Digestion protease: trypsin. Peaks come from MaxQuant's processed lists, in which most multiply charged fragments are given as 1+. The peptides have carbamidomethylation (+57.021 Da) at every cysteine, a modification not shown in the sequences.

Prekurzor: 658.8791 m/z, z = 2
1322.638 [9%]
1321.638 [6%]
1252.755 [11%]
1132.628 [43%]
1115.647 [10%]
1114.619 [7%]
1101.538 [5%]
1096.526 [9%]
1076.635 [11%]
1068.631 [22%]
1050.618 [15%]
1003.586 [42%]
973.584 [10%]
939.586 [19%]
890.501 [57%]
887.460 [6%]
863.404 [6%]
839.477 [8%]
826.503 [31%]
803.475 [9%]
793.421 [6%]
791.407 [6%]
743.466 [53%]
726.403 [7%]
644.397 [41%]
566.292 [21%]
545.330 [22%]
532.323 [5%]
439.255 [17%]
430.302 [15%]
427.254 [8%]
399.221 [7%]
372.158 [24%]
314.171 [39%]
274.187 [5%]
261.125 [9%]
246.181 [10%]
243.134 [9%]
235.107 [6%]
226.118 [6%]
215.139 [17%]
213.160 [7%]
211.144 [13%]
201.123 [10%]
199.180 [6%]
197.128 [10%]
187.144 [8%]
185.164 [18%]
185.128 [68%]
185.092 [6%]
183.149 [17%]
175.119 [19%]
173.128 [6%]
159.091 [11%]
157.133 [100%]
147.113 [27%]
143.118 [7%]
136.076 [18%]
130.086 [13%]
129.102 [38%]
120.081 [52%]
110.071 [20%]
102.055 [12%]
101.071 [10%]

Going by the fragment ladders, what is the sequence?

A neutral mass of 1315.744 Da follows from the precursor at m/z 658.8791 with charge 2+.

y series, C-terminal residue first, counted from water plus a proton (19.018):
y1 147.113: +128.095 = K
y2 246.181: +99.068 = V
y4 430.302: +184.121 = a mass that would fit A + L/I
y5 545.330: +115.028 = D
y6 644.397: +99.067 = V
y7 743.466: +99.069 = V
y8 890.501: +147.035 = M(+15.99)
y9 1003.586: +113.085 = L/I
y10 1132.628: +129.042 = E
Final y -> MH+: 184.12 = a mass that would fit A + L/I

b ladder as read from the N-terminus, with a proton (1.007) as the base:
b2 185.128: +184.121 = a mass that would fit A + L/I
b3 314.171: +129.043 = E
b4 427.254: +113.083 = L/I
b? 887.460: +460.206 = a gap (residues unknown)

Combined: <184.121>ELM(ox)VVD<184.121>VK. These steps give only the mass of each gap. Read L as L or I.

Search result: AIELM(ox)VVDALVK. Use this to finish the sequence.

The gap of 184.121 is AI, calculated 184.121.
The gap of 184.121 is AL, calculated 184.121.
The peptide's calculated mass is 1315.742 Da.

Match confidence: 99%
Fragment annotation: 147.113 (y1); 246.181 (y2); 430.302 (y4); 545.330 (y5); 644.397 (y6); 743.466 (y7); 890.501 (y8); 1003.586 (y9); 1132.628 (y10); 185.128 (b2); 314.171 (b3); 427.254 (b4); 887.460 (b8); 129.102 (y1-H2O); 130.086 (y1-NH3); 826.503 (y8-CH4SO); 939.586 (y9-CH4SO); 1068.631 (y10-CH4SO); 1114.619 (y10-H2O); 157.133 (a2); 185.164 (int(LV-CO)); 213.160 (int(LV)); 215.139 (int(IE-CO)); 243.134 (int(IE)); 261.125 (int(LM(ox))); 399.221 (int(VDAL)); 102.055 (imm E)